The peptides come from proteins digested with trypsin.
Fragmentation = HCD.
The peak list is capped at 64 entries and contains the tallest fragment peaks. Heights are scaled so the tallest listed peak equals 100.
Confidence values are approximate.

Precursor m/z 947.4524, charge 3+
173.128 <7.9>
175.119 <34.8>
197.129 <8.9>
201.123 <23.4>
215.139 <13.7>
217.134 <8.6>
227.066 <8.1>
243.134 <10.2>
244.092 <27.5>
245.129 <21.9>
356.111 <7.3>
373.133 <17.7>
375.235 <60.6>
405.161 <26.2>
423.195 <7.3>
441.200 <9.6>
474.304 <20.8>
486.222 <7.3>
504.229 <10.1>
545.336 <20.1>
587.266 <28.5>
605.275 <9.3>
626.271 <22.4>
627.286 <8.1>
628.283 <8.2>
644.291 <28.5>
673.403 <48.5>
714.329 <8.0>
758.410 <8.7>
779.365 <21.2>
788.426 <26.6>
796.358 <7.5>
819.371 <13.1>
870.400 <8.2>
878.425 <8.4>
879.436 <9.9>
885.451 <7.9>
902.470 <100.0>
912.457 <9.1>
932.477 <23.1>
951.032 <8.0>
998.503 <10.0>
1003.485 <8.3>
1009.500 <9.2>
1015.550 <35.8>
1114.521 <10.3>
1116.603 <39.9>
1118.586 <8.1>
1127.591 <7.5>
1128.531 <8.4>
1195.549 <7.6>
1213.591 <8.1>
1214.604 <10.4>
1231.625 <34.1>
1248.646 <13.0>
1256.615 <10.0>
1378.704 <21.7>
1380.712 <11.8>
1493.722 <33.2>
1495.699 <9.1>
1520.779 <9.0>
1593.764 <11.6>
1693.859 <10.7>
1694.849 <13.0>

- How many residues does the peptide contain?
  The peptide has 25 residues.

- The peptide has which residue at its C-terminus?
  It is arginine (R).

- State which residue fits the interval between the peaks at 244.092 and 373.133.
  They sit 129.041 apart, and that matches glutamate (E) (residue mass 129.043).

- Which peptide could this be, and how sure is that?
  QDEIGTPFC[Carbamidomethyl]VTVDFDTINDQAVTVR
Certainty: firm, 99%
Other possibilities: none

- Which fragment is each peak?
  * 173.128 = int(VT-CO)
* 175.119 = y1
* 197.129 = int(TI-H2O)
* 201.123 = int(VT)
* 215.139 = int(TI)
* 217.134 = int(PF-CO)
* 227.066 = b2-NH3
* 243.134 = int(EI)
* 244.092 = b2
* 245.129 = int(PF)
* 356.111 = b3-NH3
* 373.133 = b3
* 375.235 = y3
* 405.161 = int(PFC[Carbamidomethyl])
* 474.304 = y4
* 486.222 = b4
* 504.229 = int(PFC[Carbamidomethyl]V)
* 545.336 = y5
* 605.275 = int(PFC[Carbamidomethyl]VT)
* 626.271 = b6-H2O
* 644.291 = b6
* 673.403 = y6
* 788.426 = y7
* 870.400 = b8-H2O
* 885.451 = y8-NH3
* 902.470 = y8
* 1015.550 = y9
* 1116.603 = y10
* 1214.604 = y11-NH3
* 1231.625 = y11
* 1378.704 = y12
* 1493.722 = y13
* 1693.859 = y15
* 1694.849 = y15 13C

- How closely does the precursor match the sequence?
  +0.7 ppm, based on a calculated m/z of 947.4518.

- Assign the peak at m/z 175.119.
  The signal at m/z 175.119 is annotated y1: the last residue (R), charge 1+.